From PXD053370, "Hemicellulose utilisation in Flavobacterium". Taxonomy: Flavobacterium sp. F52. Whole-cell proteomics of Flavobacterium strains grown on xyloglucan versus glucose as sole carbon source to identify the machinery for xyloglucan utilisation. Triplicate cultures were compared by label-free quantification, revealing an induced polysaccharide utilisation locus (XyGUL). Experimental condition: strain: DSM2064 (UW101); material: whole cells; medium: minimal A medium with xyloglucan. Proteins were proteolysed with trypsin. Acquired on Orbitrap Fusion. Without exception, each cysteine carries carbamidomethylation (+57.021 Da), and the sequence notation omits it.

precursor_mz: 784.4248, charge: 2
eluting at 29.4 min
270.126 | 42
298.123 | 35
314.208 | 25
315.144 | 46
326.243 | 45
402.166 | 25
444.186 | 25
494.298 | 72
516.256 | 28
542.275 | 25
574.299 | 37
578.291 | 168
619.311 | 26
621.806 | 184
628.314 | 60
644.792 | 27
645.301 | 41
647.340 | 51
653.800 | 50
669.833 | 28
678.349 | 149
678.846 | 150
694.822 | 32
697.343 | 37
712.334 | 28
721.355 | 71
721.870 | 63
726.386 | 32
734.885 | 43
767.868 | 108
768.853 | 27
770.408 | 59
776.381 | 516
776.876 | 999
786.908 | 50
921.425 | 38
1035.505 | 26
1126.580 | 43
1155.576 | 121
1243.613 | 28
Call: VLISPDGVDNKWPK
Estimated confidence: 0.90
Modified residues: none; Molecular formula: C72H114N18O21; Theoretical neutral mass: 1566.8406 Da; Mass error: -3.5 ppm
Fragment ions:
270.126 | 42 (?)
298.123 | 35 (?)
314.208 | 25 (int. LIS)
315.144 | 46 (?)
326.243 | 45 (b(3))
402.166 | 25 (?)
444.186 | 25 (?)
494.298 | 72 (?)
516.256 | 28 (?)
542.275 | 25 (?)
574.299 | 37 (?)
578.291 | 168 (y(10)^2)
619.311 | 26 (?)
621.806 | 184 (y(11)^2)
628.314 | 60 (?)
644.792 | 27 (?)
645.301 | 41 (?)
647.340 | 51 (?)
653.800 | 50 (?)
669.833 | 28 (y(12)-NH3^2)
678.349 | 149 (y(12)^2)
678.846 | 150 (y(12)^2 M+1)
694.822 | 32 (?)
697.343 | 37 (?)
712.334 | 28 (?)
721.355 | 71 (?)
721.870 | 63 (?)
726.386 | 32 (?)
734.885 | 43 (y(13)^2)
767.868 | 108 (?)
768.853 | 27 (?)
770.408 | 59 (?)
776.381 | 516 (?)
776.876 | 999 (?)
786.908 | 50 (?)
921.425 | 38 (?)
1035.505 | 26 (?)
1126.580 | 43 (?)
1155.576 | 121 (y(10))
1243.613 | 28 (?)
Looks chimeric with: QWENNKFEFTVK [z=2] - b(2) 315.14, b(3) 444.19, y(4) 494.30, y(6) 770.41, y(9) 1126.58